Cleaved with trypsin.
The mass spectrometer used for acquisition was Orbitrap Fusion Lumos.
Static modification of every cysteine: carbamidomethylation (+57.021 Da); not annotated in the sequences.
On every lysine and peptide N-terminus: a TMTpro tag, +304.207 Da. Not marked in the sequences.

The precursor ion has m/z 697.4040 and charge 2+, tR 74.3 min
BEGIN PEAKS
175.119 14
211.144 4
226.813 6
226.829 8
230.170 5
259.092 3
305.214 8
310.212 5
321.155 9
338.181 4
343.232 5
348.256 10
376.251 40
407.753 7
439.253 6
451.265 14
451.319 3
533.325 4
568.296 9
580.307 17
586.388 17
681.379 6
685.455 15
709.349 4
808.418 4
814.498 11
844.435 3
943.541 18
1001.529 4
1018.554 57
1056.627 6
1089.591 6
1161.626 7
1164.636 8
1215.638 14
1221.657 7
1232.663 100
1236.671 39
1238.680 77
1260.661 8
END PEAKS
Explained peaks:
y1	175.12
y2	338.18
y3	451.27
y4	580.31
y5	709.35
y6	808.42
y8	1018.55
b1	376.25
b3	586.39
b4	685.46
b5	814.50
b6	943.54
b7	1056.63
y2-17	321.16
y8-17	1001.53
a1	348.26
PL internal	211.14
EE internal	259.09
PLV internal	310.21
PLVE internal	439.25
PLVEE internal	568.30
PLVEEL internal	681.38
tag ion	305.21
Candidate: APLVEELYR
Estimated probability: 99%
Lower-ranked matches: nothing close
Monoisotopic mass: 1392.7938 Da
Cleavages seen: 7 of 8
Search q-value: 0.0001
Residues the ladder does not order: P2-L3